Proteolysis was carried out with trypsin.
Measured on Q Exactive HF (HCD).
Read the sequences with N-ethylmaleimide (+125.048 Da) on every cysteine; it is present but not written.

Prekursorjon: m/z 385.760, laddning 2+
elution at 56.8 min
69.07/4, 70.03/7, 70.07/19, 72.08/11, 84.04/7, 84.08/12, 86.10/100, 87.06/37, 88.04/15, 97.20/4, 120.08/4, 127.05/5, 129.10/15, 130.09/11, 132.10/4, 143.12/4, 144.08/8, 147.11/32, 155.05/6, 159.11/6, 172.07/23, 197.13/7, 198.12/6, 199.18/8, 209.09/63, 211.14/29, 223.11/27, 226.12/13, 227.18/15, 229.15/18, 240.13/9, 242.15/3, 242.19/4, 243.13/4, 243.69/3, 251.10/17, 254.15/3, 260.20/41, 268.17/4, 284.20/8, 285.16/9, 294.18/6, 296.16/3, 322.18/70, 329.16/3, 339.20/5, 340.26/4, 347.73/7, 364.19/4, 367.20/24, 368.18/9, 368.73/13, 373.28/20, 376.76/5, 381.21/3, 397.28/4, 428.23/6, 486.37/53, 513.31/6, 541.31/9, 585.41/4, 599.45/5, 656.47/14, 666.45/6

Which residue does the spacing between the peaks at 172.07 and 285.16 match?
The spacing of 113.09 matches leucine or isoleucine (L/I), whose residue mass is 113.08.

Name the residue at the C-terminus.
That is lysine (K).

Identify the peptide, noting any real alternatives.
- NGILIIK (near certain, 98%)

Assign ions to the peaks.
mz,ion
84.08,immonium K-NH3
86.10,immonium L/I
87.06,a1
129.10,y1-H2O
130.09,y1-NH3
144.08,a2
147.11,y1
155.05,b2-NH3
172.07,b2
199.18,int IL-CO
227.18,int IL
242.19,y2-H2O
243.69,y4++
260.20,y2
284.20,int GIL
285.16,b3
340.26,int ILI
373.28,y3
376.76,prec-H2O++
381.21,b4-NH3
397.28,int GILI
486.37,y4
599.45,y5
656.47,y6

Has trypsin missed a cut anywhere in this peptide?
Missed cleavages: none.

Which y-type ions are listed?
y1, y2, y3, y4, y5 and y6.

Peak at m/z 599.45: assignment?
mz=599.45; ion=y5; description=the last 5 residues (ILIIK), charge 1+

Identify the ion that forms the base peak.
m/z 86.10 represents immonium L/I, namely the immonium ion of leucine or isoleucine.